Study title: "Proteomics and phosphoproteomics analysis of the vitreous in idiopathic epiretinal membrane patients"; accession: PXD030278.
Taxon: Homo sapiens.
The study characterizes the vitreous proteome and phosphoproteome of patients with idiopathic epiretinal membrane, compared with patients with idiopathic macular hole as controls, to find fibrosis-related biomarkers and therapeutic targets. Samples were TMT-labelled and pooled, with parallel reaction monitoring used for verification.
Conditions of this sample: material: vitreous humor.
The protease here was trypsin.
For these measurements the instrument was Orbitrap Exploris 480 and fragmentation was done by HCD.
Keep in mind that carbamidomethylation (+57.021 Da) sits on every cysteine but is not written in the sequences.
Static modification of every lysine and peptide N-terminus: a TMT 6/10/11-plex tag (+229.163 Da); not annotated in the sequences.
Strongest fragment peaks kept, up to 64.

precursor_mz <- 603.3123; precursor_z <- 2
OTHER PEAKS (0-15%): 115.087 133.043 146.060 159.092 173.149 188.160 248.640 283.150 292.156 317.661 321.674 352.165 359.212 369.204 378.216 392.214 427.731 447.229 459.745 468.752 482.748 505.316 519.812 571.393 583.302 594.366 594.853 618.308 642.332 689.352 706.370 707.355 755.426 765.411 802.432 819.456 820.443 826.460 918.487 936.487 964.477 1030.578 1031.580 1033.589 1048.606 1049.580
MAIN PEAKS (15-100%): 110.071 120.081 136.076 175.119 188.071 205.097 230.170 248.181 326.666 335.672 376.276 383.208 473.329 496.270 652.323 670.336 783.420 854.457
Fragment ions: 110.071: H immonium | 120.081: F immonium | 159.092: W immonium | 205.097: y1 | 230.170: intact tag | 326.666: b4-H2O^2+ | 335.672: b4^2+ | 352.165: y2 | 359.212: b1 | 383.208: b5-H2O^2+ | 392.214: b5^2+ | 427.731: b6^2+ | 496.270: b2 | 583.302: b3 | 652.323: b4-H2O | 670.336: b4 | 755.426: a5 | 765.411: b5-H2O | 783.420: b5 | 826.460: a6 | 854.457: b6
Sequence: EHSSLAFW
Confidence in the match: 99%
Modified residues: only the fixed ones | Calculated mass: 1204.6080 Da | Explained intensity: 54% | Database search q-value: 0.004 | From protein: Beta-2-glycoprotein 1 (APOH, P02749)